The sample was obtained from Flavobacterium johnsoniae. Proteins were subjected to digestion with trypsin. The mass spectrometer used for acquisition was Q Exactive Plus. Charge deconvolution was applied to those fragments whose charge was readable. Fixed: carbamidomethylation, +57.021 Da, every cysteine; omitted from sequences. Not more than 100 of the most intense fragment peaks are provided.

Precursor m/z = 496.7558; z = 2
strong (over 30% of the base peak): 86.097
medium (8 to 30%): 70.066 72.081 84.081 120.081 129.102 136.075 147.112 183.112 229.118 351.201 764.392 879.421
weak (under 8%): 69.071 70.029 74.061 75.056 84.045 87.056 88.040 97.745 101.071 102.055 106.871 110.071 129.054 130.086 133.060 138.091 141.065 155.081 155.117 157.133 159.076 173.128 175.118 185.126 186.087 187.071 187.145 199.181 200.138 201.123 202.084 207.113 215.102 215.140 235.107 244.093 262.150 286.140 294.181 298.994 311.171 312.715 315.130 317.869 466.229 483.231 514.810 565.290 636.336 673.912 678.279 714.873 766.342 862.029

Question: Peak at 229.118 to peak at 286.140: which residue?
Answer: Subtraction gives 57.022, which matches the residue mass of glycine (G) (57.021).

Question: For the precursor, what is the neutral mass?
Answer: The neutral mass is 991.497 Da, from (m/z − 1.00728) × 2.

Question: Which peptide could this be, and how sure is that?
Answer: IDGAAVDGFK
Reliability: very high

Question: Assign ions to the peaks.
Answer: immonium V at 72.081, immonium K-NH3 at 84.081, immonium L/I at 86.097, immonium D at 88.040, immonium F at 120.081, y1-H2O at 129.102, y1-NH3 at 130.086, y1 at 147.112, a2 at 201.123, int(VD) at 215.102, b2 at 229.118, int(DGA) at 244.093, b3 at 286.140, y2 at 294.181, int(DGAA) at 315.130, y3 at 351.201, y4 at 466.229, y6 at 636.336, y8 at 764.392, y9 at 879.421

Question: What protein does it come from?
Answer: Alpha-glucosidase (SAMN05444388_1324, A0A1M5WDD0), residues 264 to 273.

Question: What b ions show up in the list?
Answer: b2 and b3.